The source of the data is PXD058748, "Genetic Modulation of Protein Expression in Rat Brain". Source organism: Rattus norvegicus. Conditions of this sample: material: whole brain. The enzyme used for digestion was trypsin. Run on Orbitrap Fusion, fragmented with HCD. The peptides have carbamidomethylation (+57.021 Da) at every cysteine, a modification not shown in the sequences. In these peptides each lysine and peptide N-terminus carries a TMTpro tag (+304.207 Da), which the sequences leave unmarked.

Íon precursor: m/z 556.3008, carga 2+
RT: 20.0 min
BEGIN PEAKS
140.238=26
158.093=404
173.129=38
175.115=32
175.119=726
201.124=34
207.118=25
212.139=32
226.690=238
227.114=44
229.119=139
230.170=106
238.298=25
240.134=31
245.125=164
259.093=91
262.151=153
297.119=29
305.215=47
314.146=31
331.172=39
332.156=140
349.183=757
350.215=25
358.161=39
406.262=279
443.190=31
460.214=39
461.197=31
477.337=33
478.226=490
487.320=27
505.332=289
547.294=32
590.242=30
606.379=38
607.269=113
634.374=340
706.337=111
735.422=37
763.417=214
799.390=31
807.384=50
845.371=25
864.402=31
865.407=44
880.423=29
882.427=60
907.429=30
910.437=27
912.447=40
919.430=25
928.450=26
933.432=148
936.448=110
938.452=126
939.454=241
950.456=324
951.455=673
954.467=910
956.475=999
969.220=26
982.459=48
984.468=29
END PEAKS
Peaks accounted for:
- y1+, 175.119
- y2+, 262.151
- y3+, 349.183
- y4+, 478.226
- y5+, 607.269
- y6+, 706.337
- b1+, 406.262
- b2+, 505.332
- b3+, 634.374
- b4+, 763.417
- y1-NH3+, 158.093
- y2-NH3+, 245.125
- y3-H2O+, 331.172
- y3-NH3+, 332.156
- y4-H2O+, 460.214
- y4-NH3+, 461.197
- y5-NH3+, 590.242
- b2-H2O+, 487.320
- a2+, 477.337
- a3+, 606.379
- a4+, 735.422
- parent-H2O++, 547.294
- int. VE-CO, 201.124
- int. VE, 229.119
- int. EE, 259.093
- int. VEE, 358.161
- intact tag, 305.215
Matches:
1. TVEESSR: 0.99
Elemental formula: C39[13C]7H79N11[15N]2O18 | Calculated mass: 1110.5842 Da | Intensity explained: 50% | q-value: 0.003 | From protein: MAGUK p55 subfamily member 2 (Mpp2, D3ZAA9) | Species: Rattus norvegicus | Residues whose order the peaks leave open: none